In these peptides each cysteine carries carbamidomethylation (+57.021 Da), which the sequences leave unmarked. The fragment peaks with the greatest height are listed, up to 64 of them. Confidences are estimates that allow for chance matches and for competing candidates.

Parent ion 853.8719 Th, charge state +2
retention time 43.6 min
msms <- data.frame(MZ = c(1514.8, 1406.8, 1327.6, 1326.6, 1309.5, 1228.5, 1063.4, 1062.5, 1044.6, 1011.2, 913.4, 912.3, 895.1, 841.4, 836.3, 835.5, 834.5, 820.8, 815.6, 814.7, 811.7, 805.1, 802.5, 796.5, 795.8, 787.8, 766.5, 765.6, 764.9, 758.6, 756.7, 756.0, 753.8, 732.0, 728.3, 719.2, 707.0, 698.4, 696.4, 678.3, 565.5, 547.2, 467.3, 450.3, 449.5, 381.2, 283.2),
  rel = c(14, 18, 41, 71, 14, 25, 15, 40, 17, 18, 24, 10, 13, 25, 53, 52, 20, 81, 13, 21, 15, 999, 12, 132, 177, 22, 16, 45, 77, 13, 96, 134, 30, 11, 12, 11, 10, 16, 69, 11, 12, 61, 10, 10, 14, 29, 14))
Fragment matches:
696.4 y6
795.8 y7
1062.5 y10
1326.6 y12
381.2 b3
835.5 y8-17
1228.5 y12-98
283.2 b3-98
547.2 b5-98
913.4 b9-98
805.1 precursor-98^2
1063.4 y10 13C
1327.6 y12 13C
ID: GRS[+79.9663]PS[+79.9663]PLGVGSETFR - 90%
Modified residues: phosphorylation on S3 and phosphorylation on S5; Theoretical neutral mass: 1705.7226 Da; Precursor error: +3.9 ppm; Matched intensity: 61%; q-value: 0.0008; Protein: Microtubule cross-linking factor 1 (Mtcl1, Q3UHU5); Organism: Mus musculus

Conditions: The sample originates from Mus musculus. Tissue protein extracts separated by SDS-PAGE (65 µg), gel slices digested in-gel with trypsin; phosphopeptides enriched by SCX fractionation and IMAC; LC-MS/MS on LTQ-Velos-Orbitrap. Conditions of this sample: run type: fraction series; material: testis; extract: phosphopeptides, SCX-IMAC enrichment; fraction: 5. Digestion protease: trypsin. Peptides were fragmented with CID. MS2 resolution: low (0.5 m/z tolerance).